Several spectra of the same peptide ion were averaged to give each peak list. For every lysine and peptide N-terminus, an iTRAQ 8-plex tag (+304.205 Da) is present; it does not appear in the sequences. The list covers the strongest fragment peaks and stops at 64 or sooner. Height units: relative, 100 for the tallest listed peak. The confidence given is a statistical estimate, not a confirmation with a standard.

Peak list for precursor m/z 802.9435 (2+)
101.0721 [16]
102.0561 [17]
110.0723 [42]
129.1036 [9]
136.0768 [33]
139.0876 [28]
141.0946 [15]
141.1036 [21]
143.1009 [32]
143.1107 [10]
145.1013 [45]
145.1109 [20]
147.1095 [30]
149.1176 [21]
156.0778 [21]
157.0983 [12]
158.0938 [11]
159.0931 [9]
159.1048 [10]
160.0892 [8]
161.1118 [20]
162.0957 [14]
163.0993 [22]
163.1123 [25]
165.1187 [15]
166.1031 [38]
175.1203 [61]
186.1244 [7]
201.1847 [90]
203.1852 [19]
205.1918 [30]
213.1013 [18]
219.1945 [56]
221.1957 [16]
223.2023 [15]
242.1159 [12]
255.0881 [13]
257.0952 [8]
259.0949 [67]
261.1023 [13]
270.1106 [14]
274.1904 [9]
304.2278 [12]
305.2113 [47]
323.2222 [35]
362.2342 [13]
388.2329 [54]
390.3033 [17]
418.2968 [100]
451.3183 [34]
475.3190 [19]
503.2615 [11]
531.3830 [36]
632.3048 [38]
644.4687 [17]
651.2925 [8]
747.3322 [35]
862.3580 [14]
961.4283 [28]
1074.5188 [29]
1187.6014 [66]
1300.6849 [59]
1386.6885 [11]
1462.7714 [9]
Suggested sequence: ILIVDDEDNVR
ID confidence: 0.99
PTMs: only the fixed ones; Formula: C62[13C]7H117N18[15N]O24; Protein: Regulatory protein AtoC (atoC, Q06065); Protein positions: 7-17; Species: Escherichia coli; Order taken from the database: none
Explained peaks: 102.0561 is immonium E | 158.0938 is y(1)-NH3 | 175.1203 is y(1) | 274.1904 is y(2) | 305.2113 is cleaved tag | 388.2329 is y(3) | 390.3033 is a(1) | 418.2968 is b(1) | 503.2615 is y(4) | 531.3830 is b(2) | 632.3048 is y(5) | 644.4687 is b(3) | 747.3322 is y(6) | 862.3580 is y(7) | 961.4283 is y(8) | 1074.5188 is y(9) | 1187.6014 is y(10)

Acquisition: Sampled organism(s): Escherichia coli. The technique used to fragment the peptides was HCD.